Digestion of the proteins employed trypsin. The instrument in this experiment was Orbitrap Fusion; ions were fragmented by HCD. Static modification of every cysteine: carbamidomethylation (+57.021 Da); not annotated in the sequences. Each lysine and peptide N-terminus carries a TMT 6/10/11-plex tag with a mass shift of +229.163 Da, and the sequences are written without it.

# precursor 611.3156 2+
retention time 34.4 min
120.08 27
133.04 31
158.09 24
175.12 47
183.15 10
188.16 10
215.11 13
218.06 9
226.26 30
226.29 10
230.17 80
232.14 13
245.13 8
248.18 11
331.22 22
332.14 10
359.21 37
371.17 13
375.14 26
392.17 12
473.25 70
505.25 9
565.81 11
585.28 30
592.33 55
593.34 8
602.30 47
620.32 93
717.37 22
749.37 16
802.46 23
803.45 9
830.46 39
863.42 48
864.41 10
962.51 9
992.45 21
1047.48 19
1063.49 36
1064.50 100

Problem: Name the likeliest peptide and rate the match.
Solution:
* ENFPLCGR | 99%

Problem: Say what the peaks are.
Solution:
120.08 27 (Imm-F)
133.04 31 (Imm-C(cam))
158.09 24 (y1-NH3)
175.12 47 (y1)
183.15 10 (?)
188.16 10 (?)
215.11 13 (y2-NH3)
218.06 9 (int(CG))
226.26 30 (?)
226.29 10 (?)
230.17 80 (whole tag)
232.14 13 (y2)
245.13 8 (int(FP))
248.18 11 (?)
331.22 22 (a1)
332.14 10 (?)
359.21 37 (b1)
371.17 13 (int(PLC))
375.14 26 (y3-NH3)
392.17 12 (y3)
473.25 70 (b2)
505.25 9 (y4)
565.81 11 (?)
585.28 30 (y5-NH3)
592.33 55 (a3)
593.34 8 (?)
602.30 47 (y5)
620.32 93 (b3)
717.37 22 (b4)
749.37 16 (y6)
802.46 23 (a5)
803.45 9 (?)
830.46 39 (b5)
863.42 48 (y7)
864.41 10 (?)
962.51 9 (?)
992.45 21 (?)
1047.48 19 (?)
1063.49 36 (?)
1064.50 100 (?)

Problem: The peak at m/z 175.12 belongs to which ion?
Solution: That's y1 at m/z 175.12, in other words the last residue (R), charge 1+.